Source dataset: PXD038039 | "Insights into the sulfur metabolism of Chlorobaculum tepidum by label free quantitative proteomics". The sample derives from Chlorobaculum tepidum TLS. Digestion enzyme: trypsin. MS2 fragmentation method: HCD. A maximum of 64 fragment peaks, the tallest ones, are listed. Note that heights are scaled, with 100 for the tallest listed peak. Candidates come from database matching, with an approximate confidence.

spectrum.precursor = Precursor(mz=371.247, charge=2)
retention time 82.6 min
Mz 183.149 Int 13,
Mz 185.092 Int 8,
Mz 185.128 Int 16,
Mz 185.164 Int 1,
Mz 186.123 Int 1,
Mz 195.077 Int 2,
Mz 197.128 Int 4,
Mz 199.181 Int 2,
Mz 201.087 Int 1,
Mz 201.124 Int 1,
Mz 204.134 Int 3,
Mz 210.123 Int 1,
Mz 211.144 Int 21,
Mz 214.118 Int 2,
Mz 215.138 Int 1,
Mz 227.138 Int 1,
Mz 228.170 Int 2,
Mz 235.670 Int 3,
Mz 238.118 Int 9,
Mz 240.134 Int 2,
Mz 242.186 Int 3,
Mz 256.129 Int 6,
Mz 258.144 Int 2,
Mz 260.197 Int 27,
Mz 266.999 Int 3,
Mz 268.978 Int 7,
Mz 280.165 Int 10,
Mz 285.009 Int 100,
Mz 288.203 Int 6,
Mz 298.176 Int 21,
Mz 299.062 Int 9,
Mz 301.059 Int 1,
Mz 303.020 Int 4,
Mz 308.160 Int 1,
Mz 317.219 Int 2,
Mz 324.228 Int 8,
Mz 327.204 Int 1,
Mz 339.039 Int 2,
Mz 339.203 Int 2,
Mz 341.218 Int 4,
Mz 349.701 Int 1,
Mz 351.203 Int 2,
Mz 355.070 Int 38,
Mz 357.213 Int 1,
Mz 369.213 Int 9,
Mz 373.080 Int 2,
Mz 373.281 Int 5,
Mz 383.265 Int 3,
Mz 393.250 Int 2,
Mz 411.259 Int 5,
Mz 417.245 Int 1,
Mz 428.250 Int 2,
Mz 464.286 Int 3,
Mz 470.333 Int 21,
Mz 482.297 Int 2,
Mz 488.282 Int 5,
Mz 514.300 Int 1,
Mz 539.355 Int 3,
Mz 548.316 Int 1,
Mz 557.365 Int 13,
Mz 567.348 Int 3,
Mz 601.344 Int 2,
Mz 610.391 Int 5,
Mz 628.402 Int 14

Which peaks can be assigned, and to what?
{"260.197": "y2", "373.281": "y3", "470.333": "y4", "235.670": "y4^2", "557.365": "y5", "628.402": "y6", "185.128": "b2", "369.213": "b4", "482.297": "b5", "242.186": "y2-H2O", "539.355": "y5-H2O", "610.391": "y6-H2O", "351.203": "b4-H2O", "464.286": "b5-H2O", "341.218": "a4", "238.118": "internal ASP-H2O", "256.129": "internal ASP", "280.165": "internal SPL-H2O", "298.176": "internal SPL", "324.228": "internal PLL", "411.259": "internal SPLL"}

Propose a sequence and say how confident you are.
LASPLLK (99%)

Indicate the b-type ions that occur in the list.
b2, b4 and b5.

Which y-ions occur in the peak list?
y2, y3, y4, y5 and y6.

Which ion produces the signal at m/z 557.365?
The ion observed at m/z 557.365 is y5. It represents the last 5 residues (SPLLK), charge 1+.